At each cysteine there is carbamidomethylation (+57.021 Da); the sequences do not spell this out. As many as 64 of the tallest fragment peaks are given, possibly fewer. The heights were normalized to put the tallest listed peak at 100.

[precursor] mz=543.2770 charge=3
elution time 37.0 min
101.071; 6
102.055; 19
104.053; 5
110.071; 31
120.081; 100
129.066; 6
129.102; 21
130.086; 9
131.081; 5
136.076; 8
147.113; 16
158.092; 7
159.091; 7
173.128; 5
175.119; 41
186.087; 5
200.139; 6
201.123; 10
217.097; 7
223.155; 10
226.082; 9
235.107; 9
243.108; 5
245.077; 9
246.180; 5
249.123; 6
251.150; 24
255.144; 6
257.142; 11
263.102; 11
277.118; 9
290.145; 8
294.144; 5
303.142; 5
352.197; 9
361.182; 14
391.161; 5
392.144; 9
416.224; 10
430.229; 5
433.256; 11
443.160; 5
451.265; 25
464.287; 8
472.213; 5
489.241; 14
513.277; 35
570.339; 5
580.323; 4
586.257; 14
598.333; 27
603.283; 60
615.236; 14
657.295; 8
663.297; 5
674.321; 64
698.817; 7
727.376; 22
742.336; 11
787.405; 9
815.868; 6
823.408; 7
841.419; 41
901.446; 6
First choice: HLTVFENLANQADR
ID confidence: 99%
Also possible: n/a
Modified residues: none
Chemical formula: C70H110N22O23
Matched intensity: 74%
Bond coverage: 12 of 13
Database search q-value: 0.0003
Observed mass: 1626.809 Da
Residues whose order the peaks leave open: H1-L2
Marked peaks:
101.071; 6 <imm Q>
102.055; 19 <imm E>
104.053; 5 <n/a>
110.071; 31 <imm H>
120.081; 100 <imm F>
129.066; 6 <n/a>
129.102; 21 <n/a>
130.086; 9 <n/a>
131.081; 5 <n/a>
136.076; 8 <n/a>
147.113; 16 <n/a>
158.092; 7 <y(1)-NH3+>
159.091; 7 <n/a>
173.128; 5 <internal-TV-CO>
175.119; 41 <y(1)+>
186.087; 5 <internal-AN>
200.139; 6 <n/a>
201.123; 10 <internal-TV>
217.097; 7 <n/a>
223.155; 10 <a(2)+>
226.082; 9 <n/a>
235.107; 9 <n/a>
243.108; 5 <internal-NQ>
245.077; 9 <n/a>
246.180; 5 <n/a>
249.123; 6 <internal-FE-CO>
251.150; 24 <b(2)+>
255.144; 6 <n/a>
257.142; 11 <n/a>
263.102; 11 <n/a>
277.118; 9 <internal-FE>
290.145; 8 <y(2)+>
294.144; 5 <n/a>
303.142; 5 <n/a>
352.197; 9 <b(3)+>
361.182; 14 <y(3)+>
391.161; 5 <internal-FEN>
392.144; 9 <n/a>
416.224; 10 <n/a>
430.229; 5 <n/a>
433.256; 11 <b(4)-H2O+>
443.160; 5 <n/a>
451.265; 25 <b(4)+>
464.287; 8 <n/a>
472.213; 5 <y(4)-NH3+>
489.241; 14 <y(4)+>
513.277; 35 <b(9)++>
570.339; 5 <a(5)+>
580.323; 4 <b(5)-H2O+>
586.257; 14 <y(5)-NH3+>
598.333; 27 <b(5)+>
603.283; 60 <y(5)+>
615.236; 14 <n/a>
657.295; 8 <y(6)-NH3+>
663.297; 5 <n/a>
674.321; 64 <y(6)+>
698.817; 7 <n/a>
727.376; 22 <b(6)+>
742.336; 11 <n/a>
787.405; 9 <y(7)+>
815.868; 6 <n/a>
823.408; 7 <b(7)-H2O+>
841.419; 41 <b(7)+>
901.446; 6 <y(8)+>

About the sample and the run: The protease used was trypsin. The measurements were made on Q Exactive HF-X.